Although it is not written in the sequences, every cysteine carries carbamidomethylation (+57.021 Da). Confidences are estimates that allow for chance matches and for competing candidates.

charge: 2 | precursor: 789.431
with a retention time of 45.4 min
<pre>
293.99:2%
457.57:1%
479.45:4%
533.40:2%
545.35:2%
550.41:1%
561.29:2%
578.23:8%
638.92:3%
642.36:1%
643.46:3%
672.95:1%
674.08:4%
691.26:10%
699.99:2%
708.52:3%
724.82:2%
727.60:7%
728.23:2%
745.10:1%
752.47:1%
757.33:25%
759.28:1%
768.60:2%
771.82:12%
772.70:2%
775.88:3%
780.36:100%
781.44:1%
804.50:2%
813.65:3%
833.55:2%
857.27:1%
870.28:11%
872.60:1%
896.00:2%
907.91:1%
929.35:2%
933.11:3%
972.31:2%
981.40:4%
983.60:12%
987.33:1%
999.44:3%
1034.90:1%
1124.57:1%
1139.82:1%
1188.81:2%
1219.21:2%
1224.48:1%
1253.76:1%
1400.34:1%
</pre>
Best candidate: QPVNGVLLGGWYFK
Certainty: high, 99%
Elemental formula: C77H112N18O18
Matched intensity: 66%
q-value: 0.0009
Order taken from the database: Q1-V6, W11-K14
Assignments: y4 (643.46); y6 (757.33); y7 (870.28); y8 (983.60); b7 (708.52); b5-NH3 (479.45); b6-NH3 (578.23); b7-NH3 (691.26); b8-NH3 (804.50); precursor-H2O 2+ (780.36)

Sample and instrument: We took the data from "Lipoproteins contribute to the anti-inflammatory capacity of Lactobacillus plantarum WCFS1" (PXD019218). The sample originates from Lactiplantibacillus plantarum WCFS1. Conditions of this sample: strain: WCFS1; material: culture supernatant proteins; medium: chemically defined medium; extract: TCA precipitation, SDS-PAGE gel slices; genotype: lgt deletion mutant; fraction: gel slice 5. Digest: trypsin. Recorded with CID fragmentation (instrument: LTQ Orbitrap). Low-resolution MS/MS; allow 0.5 m/z on fragment masses.